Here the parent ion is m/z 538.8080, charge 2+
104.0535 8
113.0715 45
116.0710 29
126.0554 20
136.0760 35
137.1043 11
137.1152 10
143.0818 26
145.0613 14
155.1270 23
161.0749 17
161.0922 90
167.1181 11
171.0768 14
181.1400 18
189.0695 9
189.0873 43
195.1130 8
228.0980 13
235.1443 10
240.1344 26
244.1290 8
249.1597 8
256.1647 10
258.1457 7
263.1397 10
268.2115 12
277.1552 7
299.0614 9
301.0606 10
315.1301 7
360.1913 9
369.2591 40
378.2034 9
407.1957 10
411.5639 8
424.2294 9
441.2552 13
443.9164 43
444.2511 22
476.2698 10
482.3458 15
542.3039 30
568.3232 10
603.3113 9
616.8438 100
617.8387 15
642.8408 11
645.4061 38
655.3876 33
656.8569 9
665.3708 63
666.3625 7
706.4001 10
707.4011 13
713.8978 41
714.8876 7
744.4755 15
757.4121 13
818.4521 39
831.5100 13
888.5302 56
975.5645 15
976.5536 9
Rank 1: TSGSVYITLK[Label:13C(6)15N(2)], 99%
Modified residues: a heavy SILAC label on K10; Calculated mass: 1075.6005 Da; Explained intensity: 36%; Backbone bonds with an ion: 9 of 9; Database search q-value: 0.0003; Protein: Signal recognition particle 14 kDa protein (SRP14, P37108); Location: 22-31; Taxon: Homo sapiens; Measured neutral mass: 1075.601 Da
Peaks accounted for:
  161.0922 a2
  888.5302 y8
  189.0873 b2
  369.2591 y3
  645.4061 y5
  136.0760 immonium Y
  155.1270 y1
  975.5645 y9
  482.3458 y4
  744.4755 y6
  171.0768 b2-H2O
  831.5100 y7
  228.0980 b3-H2O
  268.2115 y2
  407.1957 internal GSVY
  137.1152 y1-H2O
  360.1913 internal YIT-H2O
  378.2034 internal YIT
  244.1290 internal GSV
  315.1301 b4-H2O

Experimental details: This one is from Homo sapiens. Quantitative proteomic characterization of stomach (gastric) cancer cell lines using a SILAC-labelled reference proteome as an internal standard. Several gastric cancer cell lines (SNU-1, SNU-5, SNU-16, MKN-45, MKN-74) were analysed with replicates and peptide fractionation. Sample conditions: strain: SNU-1; material: cells; health: stomach cancer; fraction: fraction 7. Protease for the digest: trypsin. Run on Q Exactive, fragmented with HCD.